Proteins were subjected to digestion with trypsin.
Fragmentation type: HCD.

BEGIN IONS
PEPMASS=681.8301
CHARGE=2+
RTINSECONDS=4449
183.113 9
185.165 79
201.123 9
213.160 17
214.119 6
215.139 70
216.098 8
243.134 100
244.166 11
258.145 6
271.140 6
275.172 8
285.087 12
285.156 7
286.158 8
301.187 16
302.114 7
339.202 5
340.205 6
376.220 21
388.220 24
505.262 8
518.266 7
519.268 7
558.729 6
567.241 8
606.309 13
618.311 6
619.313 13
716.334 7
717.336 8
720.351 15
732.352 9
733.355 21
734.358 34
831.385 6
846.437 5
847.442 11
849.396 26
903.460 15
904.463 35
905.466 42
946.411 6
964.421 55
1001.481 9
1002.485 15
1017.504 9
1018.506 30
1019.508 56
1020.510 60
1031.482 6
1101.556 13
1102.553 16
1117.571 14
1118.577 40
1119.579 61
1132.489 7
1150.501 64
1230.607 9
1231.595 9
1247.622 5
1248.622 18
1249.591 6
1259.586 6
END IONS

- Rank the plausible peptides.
  LVWDENTETQK
P(correct): 99%

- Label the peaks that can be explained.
  a2 185.17; b2 213.16; y2-NH3 258.15; y2 275.17; y3 376.22; y4 505.26; y9-NH3++ 567.24; y5 606.31; y6 720.35; y7-H2O 831.39; y7 849.40; y8-H2O 946.41; y8 964.42; y9-H2O 1132.49; y9 1150.50

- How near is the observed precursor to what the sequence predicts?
  m/z (calc) = 681.8304; error = -0.5 ppm.

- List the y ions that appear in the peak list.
  y2, y3, y4, y5, y6, y7, y8 and y9.

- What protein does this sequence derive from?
  Leucine--tRNA ligase (leuS, Q8KBY2), residues 633 to 643.